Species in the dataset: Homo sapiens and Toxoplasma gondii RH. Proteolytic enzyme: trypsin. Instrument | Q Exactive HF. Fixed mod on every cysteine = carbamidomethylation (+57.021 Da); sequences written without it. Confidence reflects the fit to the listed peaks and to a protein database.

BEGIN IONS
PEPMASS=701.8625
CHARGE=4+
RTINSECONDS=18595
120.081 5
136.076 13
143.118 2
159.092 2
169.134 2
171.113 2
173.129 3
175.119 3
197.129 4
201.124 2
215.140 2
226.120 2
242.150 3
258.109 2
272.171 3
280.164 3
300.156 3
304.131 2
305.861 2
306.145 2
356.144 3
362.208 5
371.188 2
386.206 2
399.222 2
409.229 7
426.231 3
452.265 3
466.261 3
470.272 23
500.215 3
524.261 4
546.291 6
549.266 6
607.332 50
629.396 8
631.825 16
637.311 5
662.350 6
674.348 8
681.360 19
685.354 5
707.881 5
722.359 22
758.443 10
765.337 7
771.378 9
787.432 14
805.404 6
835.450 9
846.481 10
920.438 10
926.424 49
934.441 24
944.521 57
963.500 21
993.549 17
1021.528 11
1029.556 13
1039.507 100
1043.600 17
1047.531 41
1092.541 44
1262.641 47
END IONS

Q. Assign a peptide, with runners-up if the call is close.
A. GTYVKDDFIYAAVVGIEQIDHPTPR (almost certain)

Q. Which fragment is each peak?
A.
m/z 1039.507: b9
m/z 607.332: y5
m/z 926.424: b8
m/z 1262.641: y11
m/z 1092.541: y9
m/z 470.272: y4
m/z 722.359: y6
m/z 963.500: y8
m/z 681.360: y12 2+
m/z 631.825: y11 2+
m/z 136.076: imm(Y)
m/z 835.450: y7
m/z 120.081: imm(F)
m/z 637.311: b11 2+
m/z 175.119: y1
m/z 300.156: int GIE
m/z 272.171: y2
m/z 242.150: int QI
m/z 452.265: y4-H2O
m/z 306.145: int YAA
m/z 258.109: int EQ
m/z 304.131: b3-H2O
m/z 399.222: int VGIE
m/z 143.118: int AV-CO
m/z 171.113: int AV

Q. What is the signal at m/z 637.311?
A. The identity of the m/z 637.311 peak is b11 2+: the first 11 residues (GTYVKDDFIYA), charge 2+.

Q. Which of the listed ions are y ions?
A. y1, y2, y4, y5, y6, y7, y8, y9, y11 and y12.